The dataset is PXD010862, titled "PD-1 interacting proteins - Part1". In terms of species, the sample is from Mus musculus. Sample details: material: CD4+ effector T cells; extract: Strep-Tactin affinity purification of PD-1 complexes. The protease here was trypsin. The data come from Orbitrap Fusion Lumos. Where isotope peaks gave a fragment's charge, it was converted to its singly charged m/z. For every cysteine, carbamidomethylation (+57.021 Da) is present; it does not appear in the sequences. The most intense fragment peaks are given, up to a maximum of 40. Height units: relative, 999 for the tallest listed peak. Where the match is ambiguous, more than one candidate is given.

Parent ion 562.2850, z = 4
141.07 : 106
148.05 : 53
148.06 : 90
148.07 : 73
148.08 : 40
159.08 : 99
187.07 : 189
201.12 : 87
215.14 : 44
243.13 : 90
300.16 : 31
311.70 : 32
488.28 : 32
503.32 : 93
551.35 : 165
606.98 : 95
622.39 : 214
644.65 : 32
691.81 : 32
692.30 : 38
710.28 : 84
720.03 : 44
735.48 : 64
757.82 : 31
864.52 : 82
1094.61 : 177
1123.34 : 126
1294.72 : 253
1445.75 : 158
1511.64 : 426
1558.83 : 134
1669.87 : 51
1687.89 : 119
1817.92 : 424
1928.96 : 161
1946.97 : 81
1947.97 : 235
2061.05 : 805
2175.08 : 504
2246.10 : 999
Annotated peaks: y4 551.35, y5 622.39, y5++ 311.70, y6 735.48, y7 864.52, y9 1094.61, y11 1294.72, y12 1445.75, y13 1558.83, y15 1817.92, y16 1946.97, y18 2175.08, b2 187.07, b3 300.16, b13 1511.64, y8-H2O++ 488.28, y14-NH3 1669.87, y16-H2O 1928.96, a2 159.08, prec 2246.10, internal-SL 201.12, internal-LT 215.14, internal-LE 243.13
Proposed sequence: ADLEMQIESLTEELAYLKK plus a sodium ion in place of a proton (+21.982 Da), site not determined [0.90]
From protein: Keratin, type I cytoskeletal 10 (KRT10, P13645); Protein positions: 267-285; Organism: Homo sapiens; Precursor neutral mass: 2245.111 Da